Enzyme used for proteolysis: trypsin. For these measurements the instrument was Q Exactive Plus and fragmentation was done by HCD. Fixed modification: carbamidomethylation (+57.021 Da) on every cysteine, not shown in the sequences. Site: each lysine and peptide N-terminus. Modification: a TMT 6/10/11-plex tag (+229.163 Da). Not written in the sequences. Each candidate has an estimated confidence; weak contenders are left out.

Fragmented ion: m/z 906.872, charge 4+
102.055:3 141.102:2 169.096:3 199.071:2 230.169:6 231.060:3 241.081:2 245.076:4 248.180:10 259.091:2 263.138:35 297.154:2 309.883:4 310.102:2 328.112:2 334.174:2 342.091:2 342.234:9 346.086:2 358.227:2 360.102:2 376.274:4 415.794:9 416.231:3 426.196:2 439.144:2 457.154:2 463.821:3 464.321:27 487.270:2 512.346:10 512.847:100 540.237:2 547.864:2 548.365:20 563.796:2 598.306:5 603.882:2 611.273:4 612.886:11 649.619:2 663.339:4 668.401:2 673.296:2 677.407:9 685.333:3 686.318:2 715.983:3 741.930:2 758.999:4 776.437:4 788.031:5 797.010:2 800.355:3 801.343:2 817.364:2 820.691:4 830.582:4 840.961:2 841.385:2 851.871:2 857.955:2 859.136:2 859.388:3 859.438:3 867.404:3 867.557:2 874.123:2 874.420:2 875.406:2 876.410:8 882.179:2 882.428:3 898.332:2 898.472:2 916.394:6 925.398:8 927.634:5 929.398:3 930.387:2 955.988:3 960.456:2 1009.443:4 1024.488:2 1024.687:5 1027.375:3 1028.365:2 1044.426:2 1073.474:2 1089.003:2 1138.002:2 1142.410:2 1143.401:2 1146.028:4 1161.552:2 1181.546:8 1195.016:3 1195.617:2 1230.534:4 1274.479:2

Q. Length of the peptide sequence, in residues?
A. It contains 24 residues.

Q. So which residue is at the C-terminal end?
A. The residue is lysine (K).

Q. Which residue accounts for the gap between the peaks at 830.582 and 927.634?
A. That is a gap of 97.052, so it matches proline (P) (residue mass 97.053).

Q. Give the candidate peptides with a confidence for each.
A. QES(ph)EDEDDDDEDDES(ph)EEEAPPPKK, probability 99%

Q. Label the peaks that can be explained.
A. y5^2 512.847, y4^2 464.321, y6^2 548.365, y7^2 612.886, y8^2 677.407, y3^2 415.794, y5^3 342.234, whole tag 230.169, y5 1024.687, y4 927.634, y3 830.582, y1 376.274, internal-ED 245.076, y10-H3PO4^2 776.437, y4^3 309.883, internal-DD 231.060, E immonium 102.055, internal-AP 169.096, b6 1027.375, y13-H3PO4^2 955.988, b5-H3PO4 800.355, b6-H3PO4 929.398, b4-H3PO4 685.333, y11-H3PO4^2 840.961, internal-AP-CO 141.102, internal-DED 360.102, y12-H3PO4^2 898.472, b7-H3PO4 1044.426, internal-DDD 346.086, y7-H2O^2 603.882, internal-EE-H2O 241.081, internal-DED-H2O 342.091, b5 898.332, internal-EE 259.091, b2 487.270, y8-H2O^2 668.401, b7 1142.410, b9-H3PO4 1274.479, y9^2 741.930, b1 358.227